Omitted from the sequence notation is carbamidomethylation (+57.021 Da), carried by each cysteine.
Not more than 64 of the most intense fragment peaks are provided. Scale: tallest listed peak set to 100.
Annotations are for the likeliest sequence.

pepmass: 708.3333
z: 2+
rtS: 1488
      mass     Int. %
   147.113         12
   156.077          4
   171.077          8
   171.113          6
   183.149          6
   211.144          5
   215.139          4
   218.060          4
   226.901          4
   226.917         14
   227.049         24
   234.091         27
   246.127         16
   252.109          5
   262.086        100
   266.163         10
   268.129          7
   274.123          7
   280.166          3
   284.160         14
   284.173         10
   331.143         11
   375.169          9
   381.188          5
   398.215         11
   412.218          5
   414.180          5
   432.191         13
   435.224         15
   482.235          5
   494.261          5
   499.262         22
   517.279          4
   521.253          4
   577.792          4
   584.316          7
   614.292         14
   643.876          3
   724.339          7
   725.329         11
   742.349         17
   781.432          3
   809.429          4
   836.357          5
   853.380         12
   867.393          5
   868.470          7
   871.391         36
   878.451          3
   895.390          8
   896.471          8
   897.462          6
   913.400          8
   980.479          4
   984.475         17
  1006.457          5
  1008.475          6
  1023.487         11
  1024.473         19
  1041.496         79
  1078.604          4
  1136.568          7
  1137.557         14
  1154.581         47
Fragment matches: y_1 (147.11) | int(LG) (171.11) | a_2 (234.09) | int(CL-CO) (246.13) | int(NH) (252.11) | b_2 (262.09) | y_2-H2O (266.16) | int(CL) (274.12) | y_2 (284.17) | int(CLG) (331.14) | b_3 (375.17) | y_3-NH3 (381.19) | y_3 (398.22) | b_4-H2O (414.18) | b_4 (432.19) | y_4-NH3 (482.24) | y_4 (499.26) | y_9++ (521.25) | y_10++ (577.79) | y_5 (614.29) | y_6-H2O (724.34) | y_6-NH3 (725.33) | y_6 (742.35) | y_7-H2O (853.38) | y_7 (871.39) | y_8 (984.48) | y_9-H2O (1023.49) | y_9-NH3 (1024.47) | y_9 (1041.50) | y_10-H2O (1136.57) | y_10-NH3 (1137.56) | y_10 (1154.58)
Best match: TCLGLEQDTNHK
How sure: near certain, 99%
Modifications: only the fixed ones
Molecular formula: C57H94N18O22S
Cleavages seen: 10 of 11
Precursor neutral mass: 1414.652 Da

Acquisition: Proteins were digested with trypsin. Fragment spectra were generated by HCD and measured on Orbitrap Exploris 480.